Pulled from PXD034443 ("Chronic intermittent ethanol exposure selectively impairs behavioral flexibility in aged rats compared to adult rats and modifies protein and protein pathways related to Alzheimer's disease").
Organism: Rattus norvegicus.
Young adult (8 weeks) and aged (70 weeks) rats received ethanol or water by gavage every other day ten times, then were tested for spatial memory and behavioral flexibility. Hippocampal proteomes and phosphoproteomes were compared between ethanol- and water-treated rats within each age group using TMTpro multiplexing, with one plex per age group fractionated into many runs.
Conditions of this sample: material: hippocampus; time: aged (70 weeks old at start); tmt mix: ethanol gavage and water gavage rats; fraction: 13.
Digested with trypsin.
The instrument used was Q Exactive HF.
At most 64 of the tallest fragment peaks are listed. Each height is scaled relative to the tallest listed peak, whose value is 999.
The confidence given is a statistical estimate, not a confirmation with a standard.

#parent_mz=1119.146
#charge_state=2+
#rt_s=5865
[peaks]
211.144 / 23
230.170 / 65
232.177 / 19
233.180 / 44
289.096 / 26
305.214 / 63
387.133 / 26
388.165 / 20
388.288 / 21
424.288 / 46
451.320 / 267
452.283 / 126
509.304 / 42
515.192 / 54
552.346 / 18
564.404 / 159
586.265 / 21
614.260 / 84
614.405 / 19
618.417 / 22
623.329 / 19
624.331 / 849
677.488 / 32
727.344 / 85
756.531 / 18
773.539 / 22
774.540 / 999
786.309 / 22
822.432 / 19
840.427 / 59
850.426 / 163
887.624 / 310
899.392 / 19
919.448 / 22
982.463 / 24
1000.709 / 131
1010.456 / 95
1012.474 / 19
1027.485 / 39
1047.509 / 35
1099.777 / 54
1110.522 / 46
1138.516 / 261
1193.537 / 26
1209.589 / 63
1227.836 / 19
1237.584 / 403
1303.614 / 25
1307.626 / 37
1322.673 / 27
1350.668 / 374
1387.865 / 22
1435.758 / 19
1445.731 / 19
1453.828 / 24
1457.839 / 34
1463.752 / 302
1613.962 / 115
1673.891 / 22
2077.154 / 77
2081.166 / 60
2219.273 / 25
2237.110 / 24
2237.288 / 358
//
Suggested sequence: [TMTpro]-FGDPEC[Carbamidomethyl]QVILPLLK[TMTpro]
Confidence: 99%
Modifications: a TMTpro tag on the N-terminus, carbamidomethylation on C6 and a TMTpro tag on K14 | Chemical formula: C91[13C]14H171N19[15N]4O27S | Calculated mass: 2236.2787 Da | Share of listed intensity explained: 88% | Bonds covered: 12 of 13 | Protein match: Trifunctional purine biosynthetic protein adenosine-3 (Gart, A6JLG8) | Location: 293-306 | Precursor neutral mass: 2236.277 Da
What each peak is: 774.540 y4, 624.331 b3, 1237.584 b8, 1350.668 b9, 2237.288 p, 887.624 y5, 1463.752 b10, 451.320 y1, 1138.516 b7, 850.426 b5, 564.404 y2, 1000.709 y6, 452.283 b1, 1613.962 y11, 1010.456 b6, 727.344 internal-PEC[Carbamidomethyl]QVI, 614.260 internal-PEC[Carbamidomethyl]QV, 305.214 intact tag, 1209.589 a8, 515.192 internal-PEC[Carbamidomethyl]Q, 1099.777 y7, 1110.522 a7, 424.288 a1, 509.304 b2, 677.488 y3, 1322.673 a9, 387.133 internal-PEC[Carbamidomethyl], 289.096 internal-C[Carbamidomethyl]Q, 982.463 a6, 211.144 internal-LP, 1387.865 y9, 1673.891 b12, 388.165 internal-C[Carbamidomethyl]QV, 1227.836 y8, 822.432 a5, 1435.758 a10, 1445.731 b10-H2O, 756.531 y4-H2O